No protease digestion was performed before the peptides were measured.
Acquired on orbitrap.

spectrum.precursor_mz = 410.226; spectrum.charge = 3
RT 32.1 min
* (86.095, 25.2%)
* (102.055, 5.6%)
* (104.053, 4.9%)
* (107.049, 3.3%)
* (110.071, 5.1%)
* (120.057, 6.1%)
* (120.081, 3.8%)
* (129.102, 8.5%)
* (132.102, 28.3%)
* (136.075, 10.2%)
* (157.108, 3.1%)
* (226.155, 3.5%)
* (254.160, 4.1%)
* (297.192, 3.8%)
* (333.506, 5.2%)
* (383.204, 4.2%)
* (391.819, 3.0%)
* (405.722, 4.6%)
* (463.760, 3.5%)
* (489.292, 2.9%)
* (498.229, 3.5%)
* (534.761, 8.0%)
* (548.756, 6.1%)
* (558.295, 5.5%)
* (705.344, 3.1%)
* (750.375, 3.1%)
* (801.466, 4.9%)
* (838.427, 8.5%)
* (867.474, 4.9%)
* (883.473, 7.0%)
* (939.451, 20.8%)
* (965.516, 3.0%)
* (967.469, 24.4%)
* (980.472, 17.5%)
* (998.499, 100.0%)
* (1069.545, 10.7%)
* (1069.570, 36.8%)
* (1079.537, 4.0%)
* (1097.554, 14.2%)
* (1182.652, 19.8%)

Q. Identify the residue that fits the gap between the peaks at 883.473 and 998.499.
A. Peak-to-peak difference 115.026; matches aspartate (D), residue mass 115.027.

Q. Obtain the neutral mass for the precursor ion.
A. The m/z less the proton mass (1.00728), all multiplied by 3, is 1227.656 Da.

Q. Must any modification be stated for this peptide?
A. No, nothing to report.

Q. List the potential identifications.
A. RPEDRTKDVL
Certainty: high

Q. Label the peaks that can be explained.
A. Imm-L/I = 86.095, Imm-E = 102.055, y1 = 132.102, b2 = 254.160, b3 = 383.204, b4 = 498.229, b7 = 883.473, b8 = 998.499

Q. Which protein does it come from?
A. TBC1 domain family member 20 (TBC1D20, Q96BZ9), residues 350 to 359.

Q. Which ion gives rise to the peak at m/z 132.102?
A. The peak at m/z 132.102 is y1: the last residue (L), charge 1+.

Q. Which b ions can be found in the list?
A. b2, b3, b4, b7 and b8.

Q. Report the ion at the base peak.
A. That's b8 at m/z 998.499, in other words the first 8 residues (RPEDRTKD), charge 1+.